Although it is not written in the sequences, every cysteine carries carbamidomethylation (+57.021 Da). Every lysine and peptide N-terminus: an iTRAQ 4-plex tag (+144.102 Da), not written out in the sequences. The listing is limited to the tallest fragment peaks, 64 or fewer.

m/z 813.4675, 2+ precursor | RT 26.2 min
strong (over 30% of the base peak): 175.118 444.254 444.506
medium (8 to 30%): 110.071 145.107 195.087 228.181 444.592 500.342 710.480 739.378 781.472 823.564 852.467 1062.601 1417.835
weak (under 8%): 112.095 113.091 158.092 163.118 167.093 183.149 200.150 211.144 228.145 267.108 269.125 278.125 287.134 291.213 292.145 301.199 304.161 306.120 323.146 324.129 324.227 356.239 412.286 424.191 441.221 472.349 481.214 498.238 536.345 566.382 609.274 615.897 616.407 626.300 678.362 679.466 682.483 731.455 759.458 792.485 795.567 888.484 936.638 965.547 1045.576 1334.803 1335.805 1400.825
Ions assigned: 175.118 -> y1, 1062.601 -> y9, 145.107 -> tag ion, 110.071 -> immonium H, 781.472 -> precursor-CH4SO(2+), 500.342 -> b2-CH4SO, 852.467 -> y7, 710.480 -> b4-CH4SO, 739.378 -> y6, 823.564 -> b5-CH4SO, 498.238 -> y4, 626.300 -> y5, 292.145 -> b1, 324.227 -> int(PIL), 481.214 -> y4-NH3, 324.129 -> int(GHE), 304.161 -> y2, 306.120 -> int(GHE-H2O), 1335.805 -> y10 13C, 609.274 -> y5-NH3, 536.345 -> a2, 158.092 -> y1-NH3, 965.547 -> y8, 424.191 -> y3-NH3, 1334.803 -> y10, 323.146 -> int(QGH), 936.638 -> b6-CH4SO, 287.134 -> y2-NH3, 441.221 -> y3, 1045.576 -> y9-NH3
Peptide call: M(ox)KPILLQGHER [0.99]
Calculated monoisotopic mass: 1624.9327 Da | Precursor mass error: -7.5 ppm | Share of listed intensity explained: 41% | Measured neutral mass: 1624.920 Da | Residues the ladder does not order: none

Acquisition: The biological material was derived from Homo sapiens. iTRAQ 4-plex labelled peptides from HCT116 clones, SCX fractionation, reversed-phase LC-MS/MS on LTQ Orbitrap Velos with HCD (and CID) fragmentation. Recorded for this sample: strain: HCT116; material: cells; health: colorectal cancer; itraq mix: metastatic clone (116, 117) vs non-metastatic parent clone (114, 115). Protease for the digest: trypsin. Which instrument? LTQ Orbitrap Velos.